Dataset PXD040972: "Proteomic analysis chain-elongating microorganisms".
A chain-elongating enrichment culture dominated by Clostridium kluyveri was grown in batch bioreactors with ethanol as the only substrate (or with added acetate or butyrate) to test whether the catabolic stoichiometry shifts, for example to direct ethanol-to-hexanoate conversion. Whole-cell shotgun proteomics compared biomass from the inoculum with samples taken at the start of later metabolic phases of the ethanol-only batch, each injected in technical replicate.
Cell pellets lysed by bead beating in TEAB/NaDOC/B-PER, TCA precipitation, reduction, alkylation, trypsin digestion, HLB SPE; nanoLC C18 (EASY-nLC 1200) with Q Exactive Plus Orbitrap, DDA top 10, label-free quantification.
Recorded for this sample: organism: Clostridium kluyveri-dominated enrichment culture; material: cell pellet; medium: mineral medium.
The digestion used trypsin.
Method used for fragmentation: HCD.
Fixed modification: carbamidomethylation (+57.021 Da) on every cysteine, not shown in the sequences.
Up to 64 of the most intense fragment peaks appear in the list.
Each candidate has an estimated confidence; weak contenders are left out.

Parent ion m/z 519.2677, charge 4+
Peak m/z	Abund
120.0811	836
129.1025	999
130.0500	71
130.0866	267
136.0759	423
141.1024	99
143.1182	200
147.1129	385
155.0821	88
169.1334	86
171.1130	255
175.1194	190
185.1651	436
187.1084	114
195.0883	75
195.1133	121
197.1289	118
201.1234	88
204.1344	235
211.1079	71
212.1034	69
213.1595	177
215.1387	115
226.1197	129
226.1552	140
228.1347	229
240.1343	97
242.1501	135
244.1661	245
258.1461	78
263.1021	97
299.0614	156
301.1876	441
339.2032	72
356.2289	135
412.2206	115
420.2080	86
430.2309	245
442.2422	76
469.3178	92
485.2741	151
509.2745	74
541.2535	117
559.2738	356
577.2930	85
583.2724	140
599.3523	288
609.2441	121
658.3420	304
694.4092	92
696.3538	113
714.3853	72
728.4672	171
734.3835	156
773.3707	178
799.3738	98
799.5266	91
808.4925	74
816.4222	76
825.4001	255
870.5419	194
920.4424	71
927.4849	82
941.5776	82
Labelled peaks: 147.1129 (y(1) +K), 244.1661 (y(2) +P), 301.1876 (y(3) +G), 430.2309 (y(4) +E), 559.2738 (y(5) +E), 658.3420 (y(6) +V), 773.3707 (y(7) +D), 920.4424 (y(8) +F), 356.2289 (b(3) +KNL), 485.2741 (b(4) +E), 927.4849 (b(8)), 129.1025 (y(1)-H2O), 130.0866 (y(1)-NH3), 226.1552 (y(2)-H2O), 412.2206 (y(4)-H2O), 226.1197 (b(2)-NH3), 339.2032 (b(3)-NH3), 120.0811 (F immonium)
Putative peptide: KNLEEGQKVQFDVEEGPK
Confidence in the match: firm, 99%
Other possibilities: none found
Chemical formula: C90H144N24O32 | Theoretical neutral mass: 2073.0378 Da | Share of listed intensity explained: 45% | Backbone bonds with an ion: 11 of 17 | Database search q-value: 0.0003 | Measured neutral mass: 2073.042 Da